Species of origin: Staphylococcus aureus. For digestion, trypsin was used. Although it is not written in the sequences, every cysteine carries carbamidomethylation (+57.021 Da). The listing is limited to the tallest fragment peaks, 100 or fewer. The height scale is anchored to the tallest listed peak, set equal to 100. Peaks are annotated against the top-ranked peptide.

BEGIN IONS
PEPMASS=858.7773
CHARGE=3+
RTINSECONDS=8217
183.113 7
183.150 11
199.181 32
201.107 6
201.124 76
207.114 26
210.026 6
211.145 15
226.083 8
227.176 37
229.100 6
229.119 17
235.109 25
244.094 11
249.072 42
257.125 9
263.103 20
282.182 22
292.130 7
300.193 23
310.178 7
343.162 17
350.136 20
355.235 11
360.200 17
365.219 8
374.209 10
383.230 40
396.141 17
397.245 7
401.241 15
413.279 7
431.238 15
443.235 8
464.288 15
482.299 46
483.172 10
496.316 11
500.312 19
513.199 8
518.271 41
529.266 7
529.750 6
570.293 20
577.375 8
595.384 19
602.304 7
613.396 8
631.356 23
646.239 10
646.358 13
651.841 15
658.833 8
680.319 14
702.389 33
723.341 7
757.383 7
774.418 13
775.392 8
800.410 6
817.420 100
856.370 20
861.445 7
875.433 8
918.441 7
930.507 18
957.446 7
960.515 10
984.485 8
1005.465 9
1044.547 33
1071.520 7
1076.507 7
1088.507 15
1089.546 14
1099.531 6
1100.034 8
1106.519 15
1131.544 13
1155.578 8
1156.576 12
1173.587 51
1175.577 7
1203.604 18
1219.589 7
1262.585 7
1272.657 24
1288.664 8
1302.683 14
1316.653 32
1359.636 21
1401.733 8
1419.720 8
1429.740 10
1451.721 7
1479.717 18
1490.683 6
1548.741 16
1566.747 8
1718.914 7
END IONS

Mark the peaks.
y3 +GQR at 360.20; y4 +A at 431.24; y5 +S at 518.27; y6 +L at 631.36; y7 +A at 702.39; y8 +D at 817.42; y9 +I at 930.51; y10 +N at 1044.55; y11 +E at 1173.59; y12 +V at 1272.66; b2 +LI at 227.18; b3 +Q at 355.24; b5 +QY at 646.36; b6 +Q at 774.42; b7 +S at 861.45; b8 +V at 960.52; b10 +EN at 1203.60; b11 +V at 1302.68; b12 +V at 1401.73; y11-H2O at 1155.58; b6-NH3 at 757.38; a2 at 199.18; internal-AGQ at 257.13; internal-VEN at 343.16; y11-H2O iso1 at 1156.58

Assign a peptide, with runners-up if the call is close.
#1 LIQQYQSVENVVENIDALSAGQR (prob. 0.99)

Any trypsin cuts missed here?
No.